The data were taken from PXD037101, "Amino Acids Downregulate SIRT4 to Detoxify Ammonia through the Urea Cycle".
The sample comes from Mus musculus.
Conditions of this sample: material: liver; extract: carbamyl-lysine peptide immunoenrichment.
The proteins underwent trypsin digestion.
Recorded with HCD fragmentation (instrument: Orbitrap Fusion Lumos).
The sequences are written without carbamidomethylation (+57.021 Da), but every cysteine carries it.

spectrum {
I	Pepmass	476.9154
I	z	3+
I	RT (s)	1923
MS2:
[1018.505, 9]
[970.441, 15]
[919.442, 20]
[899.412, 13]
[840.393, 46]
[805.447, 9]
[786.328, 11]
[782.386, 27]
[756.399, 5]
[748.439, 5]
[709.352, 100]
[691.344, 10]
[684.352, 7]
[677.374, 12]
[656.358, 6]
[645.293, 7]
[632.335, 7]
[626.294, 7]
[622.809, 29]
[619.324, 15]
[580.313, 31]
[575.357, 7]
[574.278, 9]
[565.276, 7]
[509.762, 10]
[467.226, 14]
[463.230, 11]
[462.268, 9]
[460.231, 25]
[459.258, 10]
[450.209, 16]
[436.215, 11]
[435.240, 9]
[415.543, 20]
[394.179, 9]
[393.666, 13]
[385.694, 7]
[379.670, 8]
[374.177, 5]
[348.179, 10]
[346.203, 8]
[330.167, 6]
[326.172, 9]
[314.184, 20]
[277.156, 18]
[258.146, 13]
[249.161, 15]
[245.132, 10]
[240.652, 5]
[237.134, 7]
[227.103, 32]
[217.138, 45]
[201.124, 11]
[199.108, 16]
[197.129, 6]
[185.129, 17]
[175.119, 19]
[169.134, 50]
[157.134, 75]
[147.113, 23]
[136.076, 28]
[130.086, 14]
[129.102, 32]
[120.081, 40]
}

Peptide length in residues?
12 residues in total.

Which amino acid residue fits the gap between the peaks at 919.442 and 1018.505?
Difference 99.063, in line with valine (V) (residue mass 99.068).

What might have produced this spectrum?
ALPEVHYCLAQK 0.99

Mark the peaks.
y1-H2O = 129.102 | y1-NH3 = 130.086 | imm(Y) = 136.076 | y1 = 147.113 | a2 = 157.134 | b2 = 185.129 | y2-NH3 = 258.146 | internal PEV = 326.172 | y3 = 346.203 | y10(3+) = 415.543 | y7(2+) = 460.231 | internal PEVH = 463.230 | y8(2+) = 509.762 | y9-H2O(2+) = 565.276 | y9(2+) = 574.278 | y5 = 619.324 | y10(2+) = 622.809 | internal PEVHY = 626.294 | y6 = 782.386 | internal PEVHYC = 786.328 | y7 = 919.442 | b8 = 970.441 | y8 = 1018.505